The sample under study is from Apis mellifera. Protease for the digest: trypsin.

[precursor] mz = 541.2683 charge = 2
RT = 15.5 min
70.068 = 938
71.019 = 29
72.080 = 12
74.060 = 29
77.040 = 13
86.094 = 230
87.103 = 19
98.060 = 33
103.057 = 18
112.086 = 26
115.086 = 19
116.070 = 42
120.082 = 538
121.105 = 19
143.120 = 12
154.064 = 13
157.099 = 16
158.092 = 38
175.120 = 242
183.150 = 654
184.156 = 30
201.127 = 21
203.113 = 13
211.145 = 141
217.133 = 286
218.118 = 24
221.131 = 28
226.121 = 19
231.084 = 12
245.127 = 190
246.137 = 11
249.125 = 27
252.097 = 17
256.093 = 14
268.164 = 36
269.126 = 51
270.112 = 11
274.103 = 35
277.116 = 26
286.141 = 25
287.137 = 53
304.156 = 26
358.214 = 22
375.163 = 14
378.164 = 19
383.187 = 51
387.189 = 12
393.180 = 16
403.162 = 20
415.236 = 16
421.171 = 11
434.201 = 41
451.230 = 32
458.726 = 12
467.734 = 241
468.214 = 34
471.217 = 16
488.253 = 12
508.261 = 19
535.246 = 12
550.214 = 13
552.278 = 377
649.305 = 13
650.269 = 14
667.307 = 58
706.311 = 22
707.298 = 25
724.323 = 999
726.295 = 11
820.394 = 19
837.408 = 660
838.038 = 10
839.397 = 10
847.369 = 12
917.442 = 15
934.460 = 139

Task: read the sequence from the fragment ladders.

From precursor m/z 541.2683 and charge 2+, the neutral mass comes to 1080.522 Da.

y fragments, read from the C-terminus, starting with one water and one proton (19.018):
y1 175.120: +156.102 = R
y2 304.156: +129.036 = E
y3 451.230: +147.074 = F
y4 552.278: +101.048 = T
y5 667.307: +115.029 = D
y6 724.323: +57.016 = G
y7 837.408: +113.085 = L/I
y8 934.460: +97.052 = P
From the last y ion to the intact peptide (MH+): 147.07 = F

b series | from N-terminus | start H+ (1.007):
b2 245.127: +244.120 = a mass that would fit F + P, or L/I + M
b3 358.214: +113.087 = L/I
b4 415.236: +57.022 = G

FPIGDTFER matches; calculated mass 1080.524 Da. These steps cannot tell L from I.

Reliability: confident, 99%
Ion assignments: {"y6": 724.323, "Imm-P": 70.068, "y7": 837.408, "PI-CO internal": 183.150, "Imm-F": 120.082, "y4": 552.278, "a2": 217.133, "y1": 175.120, "y8²⁺": 467.734, "Imm-L/I": 86.094, "b2": 245.127, "PI internal": 211.145, "y8": 934.460, "y5": 667.307, "y2-NH3": 287.137, "PIGD internal": 383.187, "y3-NH3": 434.201, "y1-NH3": 158.092, "PIG internal": 268.164, "GDT internal": 274.103, "y3": 451.230, "PI-CO internal isotope": 184.156, "Imm-T": 74.060, "TF-CO internal": 221.131, "TF internal": 249.125, "FE internal": 277.116, "y2": 304.156, "Imm-R-NH3": 112.086, "IGD internal": 286.141, "y6-NH3": 707.298, "b3": 358.214, "y6-H2O": 706.311, "y7-NH3": 820.394, "TFE internal": 378.164, "b4": 415.236, "y8-NH3": 917.442, "GDT-H2O internal": 256.093, "y5-NH3": 650.269, "y5-H2O": 649.305, "IGDT internal": 387.189, "y8-H2O²⁺": 458.726, "y4-NH3": 535.246, "GDTF internal": 421.171}